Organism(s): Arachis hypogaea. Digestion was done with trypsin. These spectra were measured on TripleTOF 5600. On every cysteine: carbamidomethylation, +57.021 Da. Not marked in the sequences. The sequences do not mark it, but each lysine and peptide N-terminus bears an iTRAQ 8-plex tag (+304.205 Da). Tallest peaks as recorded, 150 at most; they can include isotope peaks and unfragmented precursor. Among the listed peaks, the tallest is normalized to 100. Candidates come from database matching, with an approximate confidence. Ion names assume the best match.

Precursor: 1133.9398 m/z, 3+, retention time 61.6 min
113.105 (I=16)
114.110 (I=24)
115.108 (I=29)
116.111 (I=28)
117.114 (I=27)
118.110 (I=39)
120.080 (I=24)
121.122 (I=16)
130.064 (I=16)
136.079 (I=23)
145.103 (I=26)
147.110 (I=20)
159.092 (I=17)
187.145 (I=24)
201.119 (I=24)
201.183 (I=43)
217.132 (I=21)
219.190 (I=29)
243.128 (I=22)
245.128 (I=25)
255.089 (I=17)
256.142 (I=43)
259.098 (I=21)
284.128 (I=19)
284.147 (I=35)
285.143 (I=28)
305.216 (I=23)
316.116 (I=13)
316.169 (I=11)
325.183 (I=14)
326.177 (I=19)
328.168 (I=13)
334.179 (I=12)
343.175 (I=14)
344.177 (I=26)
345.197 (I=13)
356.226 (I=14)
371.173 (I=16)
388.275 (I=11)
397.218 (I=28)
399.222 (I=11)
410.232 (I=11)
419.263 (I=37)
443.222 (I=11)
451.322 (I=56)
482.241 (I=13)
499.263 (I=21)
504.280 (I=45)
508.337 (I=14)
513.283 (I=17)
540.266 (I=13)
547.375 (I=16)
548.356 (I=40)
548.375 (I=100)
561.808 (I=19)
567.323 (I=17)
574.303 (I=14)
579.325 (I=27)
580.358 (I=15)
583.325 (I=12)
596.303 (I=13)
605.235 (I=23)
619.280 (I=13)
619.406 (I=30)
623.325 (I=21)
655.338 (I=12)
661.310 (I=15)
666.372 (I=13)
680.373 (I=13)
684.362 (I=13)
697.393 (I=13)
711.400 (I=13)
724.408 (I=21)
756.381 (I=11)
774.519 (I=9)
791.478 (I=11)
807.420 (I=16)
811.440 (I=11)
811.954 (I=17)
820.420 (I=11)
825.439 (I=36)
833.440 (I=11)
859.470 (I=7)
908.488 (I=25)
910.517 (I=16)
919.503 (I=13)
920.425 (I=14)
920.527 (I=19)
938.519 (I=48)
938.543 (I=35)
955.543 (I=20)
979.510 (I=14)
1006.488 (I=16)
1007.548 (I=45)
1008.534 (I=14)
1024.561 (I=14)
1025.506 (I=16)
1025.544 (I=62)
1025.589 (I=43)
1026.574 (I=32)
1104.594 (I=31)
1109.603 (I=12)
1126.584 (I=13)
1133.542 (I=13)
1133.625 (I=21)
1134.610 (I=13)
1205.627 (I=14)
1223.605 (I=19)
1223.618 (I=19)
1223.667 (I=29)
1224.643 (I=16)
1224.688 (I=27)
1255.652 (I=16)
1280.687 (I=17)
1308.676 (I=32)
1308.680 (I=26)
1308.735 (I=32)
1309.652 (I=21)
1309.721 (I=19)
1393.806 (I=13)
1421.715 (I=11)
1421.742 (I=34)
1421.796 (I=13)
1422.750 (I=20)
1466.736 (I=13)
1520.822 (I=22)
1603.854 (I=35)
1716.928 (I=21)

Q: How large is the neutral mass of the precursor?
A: That works out to 3398.798 Da: (m/z − 1.00728) × 3.

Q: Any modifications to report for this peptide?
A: None to report.

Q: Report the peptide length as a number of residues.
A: Residues: 25.

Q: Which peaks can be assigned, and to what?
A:
113.105,reporter
114.110,reporter
115.108,reporter
116.111,reporter
117.114,reporter
118.110,reporter
121.122,reporter
159.092,immonium W
371.173,int(SPW)
399.222,int(TISP)
419.263,b1+
451.322,y1+
548.375,y2+
605.235,int(PFACE)
619.406,y3+
807.420,b5-H2O+
825.439,b5+
833.440,y12++
908.488,y5+
920.527,b6-H2O+
938.519,b6+
979.510,y6+
1007.548,b7-H2O+
1008.534,b7-NH3+
1025.544,b7+
1104.594,b8-H2O+
1126.584,y7+
1205.627,y8-H2O+
1223.618,y8+
1280.687,a9+
1308.680,b9+
1421.796,b10+
1520.822,b11+
1603.854,b12-H2O+
1716.928,b13-H2O+

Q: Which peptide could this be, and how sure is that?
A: NFGTTISPWIVTLEALEPFACEAPK
Certainty: 0.99
Other possibilities: none in contention

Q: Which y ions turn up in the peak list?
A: y1, y2, y3, y5, y6, y7, y8 and y12.

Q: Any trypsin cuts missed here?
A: None were missed.